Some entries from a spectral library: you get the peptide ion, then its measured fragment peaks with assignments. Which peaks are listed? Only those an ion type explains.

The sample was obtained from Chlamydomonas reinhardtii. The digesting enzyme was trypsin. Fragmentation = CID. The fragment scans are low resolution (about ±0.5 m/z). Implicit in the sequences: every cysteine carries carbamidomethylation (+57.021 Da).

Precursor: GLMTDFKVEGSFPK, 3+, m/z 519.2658
403.3 <5%> (b4)
463.0 <75%> (y12(3+))
535.5 <11%> (y5)
577.5 <18%> (y10(2+))
627.9 <55%> (y11(2+))
664.5 <9%> (y6)
684.3 <24%> (y12-18(2+))
693.4 <100%> (y12(2+))
705.6 <14%> (b13(2+))
763.4 <7%> (y7)
P(correct): 99%